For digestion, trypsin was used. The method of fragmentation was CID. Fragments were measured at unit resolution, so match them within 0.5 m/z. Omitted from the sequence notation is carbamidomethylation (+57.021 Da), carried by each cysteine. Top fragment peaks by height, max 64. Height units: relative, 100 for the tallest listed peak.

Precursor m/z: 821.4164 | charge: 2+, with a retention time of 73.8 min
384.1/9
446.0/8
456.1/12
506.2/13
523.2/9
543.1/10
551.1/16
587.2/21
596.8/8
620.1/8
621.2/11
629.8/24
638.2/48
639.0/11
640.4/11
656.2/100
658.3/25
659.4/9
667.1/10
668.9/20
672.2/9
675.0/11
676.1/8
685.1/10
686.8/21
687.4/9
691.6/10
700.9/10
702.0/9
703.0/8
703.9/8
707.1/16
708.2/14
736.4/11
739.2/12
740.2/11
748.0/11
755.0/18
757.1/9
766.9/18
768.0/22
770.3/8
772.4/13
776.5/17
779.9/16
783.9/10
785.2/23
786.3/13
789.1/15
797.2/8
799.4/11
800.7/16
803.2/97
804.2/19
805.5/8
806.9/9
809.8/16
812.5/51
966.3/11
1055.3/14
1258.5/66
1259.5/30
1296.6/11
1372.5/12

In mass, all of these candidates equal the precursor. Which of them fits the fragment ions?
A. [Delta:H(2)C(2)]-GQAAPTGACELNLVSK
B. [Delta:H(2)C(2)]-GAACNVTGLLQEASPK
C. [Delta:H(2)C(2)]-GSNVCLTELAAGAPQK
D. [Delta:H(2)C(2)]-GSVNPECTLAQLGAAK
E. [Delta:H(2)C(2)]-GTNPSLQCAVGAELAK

D, peptide [Delta:H(2)C(2)]-GSVNPECTLAQLGAAK.

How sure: very likely, 85%
Peak annotations: 587.2 y6+; 658.3 y7+; 1258.5 y12+; 629.8 y12++; 1372.5 y13+; 686.8 y13++; 736.4 y14++; 779.9 y15++; 384.1 b4+; 770.3 b7+; 1055.3 b10+; 1296.6 b12+; 966.3 b9-H2O+; 812.5 precursor-H2O++; 659.4 y7+ M+1; 1259.5 y12+ M+1